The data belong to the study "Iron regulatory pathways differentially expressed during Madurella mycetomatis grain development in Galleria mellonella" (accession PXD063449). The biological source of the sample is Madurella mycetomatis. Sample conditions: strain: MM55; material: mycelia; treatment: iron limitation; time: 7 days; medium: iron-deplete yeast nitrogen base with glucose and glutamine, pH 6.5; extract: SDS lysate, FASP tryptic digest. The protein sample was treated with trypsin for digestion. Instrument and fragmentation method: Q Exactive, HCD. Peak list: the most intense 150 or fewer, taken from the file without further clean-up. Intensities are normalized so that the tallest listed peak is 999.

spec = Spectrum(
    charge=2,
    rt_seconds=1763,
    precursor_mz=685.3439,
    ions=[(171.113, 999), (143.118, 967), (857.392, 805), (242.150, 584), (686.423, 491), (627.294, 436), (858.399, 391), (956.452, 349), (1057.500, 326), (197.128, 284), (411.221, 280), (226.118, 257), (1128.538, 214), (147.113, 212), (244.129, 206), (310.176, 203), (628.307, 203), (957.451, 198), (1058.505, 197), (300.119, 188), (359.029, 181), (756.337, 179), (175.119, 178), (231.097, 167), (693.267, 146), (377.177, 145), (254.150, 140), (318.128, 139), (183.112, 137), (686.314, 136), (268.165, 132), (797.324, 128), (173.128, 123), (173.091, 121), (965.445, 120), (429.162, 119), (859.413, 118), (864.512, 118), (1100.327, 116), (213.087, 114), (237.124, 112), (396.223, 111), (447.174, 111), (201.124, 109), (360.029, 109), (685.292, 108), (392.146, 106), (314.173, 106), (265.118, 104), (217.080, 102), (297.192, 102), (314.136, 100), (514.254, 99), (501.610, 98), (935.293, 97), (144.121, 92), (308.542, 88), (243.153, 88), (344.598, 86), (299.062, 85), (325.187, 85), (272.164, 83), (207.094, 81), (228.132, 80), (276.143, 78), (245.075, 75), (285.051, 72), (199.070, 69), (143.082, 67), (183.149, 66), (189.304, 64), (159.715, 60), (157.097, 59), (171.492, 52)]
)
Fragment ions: y1 +K at 147.113, y2 +Y at 310.176, y3 +T at 411.221, y5 +SE at 627.294, y6 +E at 756.337, y7 +T at 857.392, y8 +V at 956.452, y9 +T at 1057.500, y10 +A at 1128.538, b2 +GL at 171.113, b3 +A at 242.150, b5-H2O at 396.223, a2 at 143.118, AA internal at 143.082, AT internal at 173.091, TV-CO internal at 173.128, TV-H2O internal at 183.112, ES-H2O internal at 199.070, TV internal at 201.124, TE-H2O internal at 213.087, ES internal at 217.080, AAT-H2O internal at 226.118, TE internal at 231.097, TY-CO internal at 237.124, AAT internal at 244.129, TY internal at 265.118, TES-H2O internal at 300.119, TES internal at 318.128, TESE internal at 447.174, a2+i at 144.121, b3+i at 243.153, y7+i at 858.399, y8+i at 957.451, y9+i at 1058.505
Peptide candidates:
1. GLAATVTESETYK, 99%
Mods: none
Elemental formula: C59H96N14O23
Calculated monoisotopic mass: 1368.6773 Da
From protein: PH domain-containing protein (MMYC01_201782, A0A175VVQ1)
Protein's organism: Madurella mycetomatis
Observed mass: 1368.673 Da